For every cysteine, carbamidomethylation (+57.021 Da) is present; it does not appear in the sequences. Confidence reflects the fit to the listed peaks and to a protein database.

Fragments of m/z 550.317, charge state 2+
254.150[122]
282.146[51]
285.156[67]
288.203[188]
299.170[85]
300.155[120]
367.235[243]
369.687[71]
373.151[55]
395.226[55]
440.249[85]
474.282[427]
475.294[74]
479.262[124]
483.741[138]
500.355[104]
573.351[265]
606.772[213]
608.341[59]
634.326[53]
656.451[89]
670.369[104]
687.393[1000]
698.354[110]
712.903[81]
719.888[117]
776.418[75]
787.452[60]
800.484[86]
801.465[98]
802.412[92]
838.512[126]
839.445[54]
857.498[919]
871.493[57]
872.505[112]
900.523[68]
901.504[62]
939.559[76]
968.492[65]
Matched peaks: y2 (288.20); y3 (474.28); y4 (573.35); y5 (687.39); y6 (800.48); y7 (857.50); b3 (300.16); y5-NH3 (670.37); b3-H2O (282.15); b4-H2O (395.23); b6-H2O (608.34); int(GIN) (285.16)
Interpretation: ELGINVWLR
ID confidence: 0.99
Not ruled out: n/a
Modifications: none
Chemical formula: C51H82N14O13
Bonds covered: 6 of 8
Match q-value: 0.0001
Observed mass: 1098.619 Da

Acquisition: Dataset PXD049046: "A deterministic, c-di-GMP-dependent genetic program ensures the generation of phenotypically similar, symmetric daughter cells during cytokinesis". Organism(s): Myxococcus xanthus. Conditions of this sample: material: cells; treatment: biotin 100 µM and cephalexin 35 µg/ml; time: 4 h; medium: 1% CTT liquid medium; extract: streptavidin enrichment of biotinylated proteins, on-bead tryptic digest. The protease here was trypsin. Fragmentation by HCD; spectra measured on Orbitrap Exploris 480.